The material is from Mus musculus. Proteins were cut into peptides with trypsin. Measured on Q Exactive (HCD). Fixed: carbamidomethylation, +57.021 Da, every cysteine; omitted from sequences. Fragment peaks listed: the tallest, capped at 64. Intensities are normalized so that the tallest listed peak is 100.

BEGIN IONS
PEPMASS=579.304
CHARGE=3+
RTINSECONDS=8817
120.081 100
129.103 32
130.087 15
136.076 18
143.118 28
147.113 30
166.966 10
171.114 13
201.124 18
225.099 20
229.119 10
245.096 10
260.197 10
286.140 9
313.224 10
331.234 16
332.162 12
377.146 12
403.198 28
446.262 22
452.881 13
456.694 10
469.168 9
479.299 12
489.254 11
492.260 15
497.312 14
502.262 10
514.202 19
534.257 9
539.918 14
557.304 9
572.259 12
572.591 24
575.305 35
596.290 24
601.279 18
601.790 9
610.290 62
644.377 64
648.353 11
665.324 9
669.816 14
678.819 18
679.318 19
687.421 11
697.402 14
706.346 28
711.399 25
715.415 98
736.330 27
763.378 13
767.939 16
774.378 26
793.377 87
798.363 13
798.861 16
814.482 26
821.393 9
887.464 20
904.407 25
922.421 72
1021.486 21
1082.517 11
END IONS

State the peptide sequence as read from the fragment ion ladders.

The precursor is at m/z 579.304, its charge is 3+, and its neutral mass is 1734.890 Da.

y series, read from the C-terminus, beginning at water plus a proton (19.018):
y1 147.113: +128.095 = K
y2 260.197: +113.084 = L/I
y3 331.234: +71.037 = A
y4 446.262: +115.028 = D
y5 575.305: +129.043 = E
y6 706.346: +131.041 = M
y7 793.377: +87.031 = S
y8 922.421: +129.044 = E
y9 1021.486: +99.065 = V
The gap from the last y ion to the whole peptide (MH+) is 714.41, which corresponds to a gap of unknown composition

The b-ion series, read from the N-terminus, with a start of 1.007 (one proton):
b? 313.224: +312.217 = a mass that would fit R + R
b? 497.312: +184.088 = a gap consistent with P + S
b? 644.377: +147.065 = F
b? 715.415: +71.038 = A
b? 814.482: +99.067 = V

Sequence with mass gaps: [312.217][184.088]FAVESMEDALK. Each L may be isoleucine.

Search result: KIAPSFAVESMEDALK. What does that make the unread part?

312.217 = KIA (calculated 312.216)
184.088 = PS (calculated 184.085)
The peptide's calculated mass is 1734.886 Da.

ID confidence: 99%
Identified fragments: 120.081: immonium F; 129.103: y_1-H2O; 130.087: y_1-NH3; 143.118: internal AV-CO; 147.113: y_1; 171.114: internal AV; 201.124: internal VE-CO; 229.119: internal VE; 260.197: y_2; 313.224: b_3; 331.234: y_3; 332.162: internal PSF; 403.198: internal APSF; 446.262: y_4; 479.299: b_5-H2O; 497.312: b_5; 575.305: y_5; 644.377: b_6; 687.421: a_7; 697.402: b_7-H2O; 706.346: y_6; 715.415: b_7; 793.377: y_7; 814.482: b_8; 904.407: y_8-H2O; 922.421: y_8; 1021.486: y_9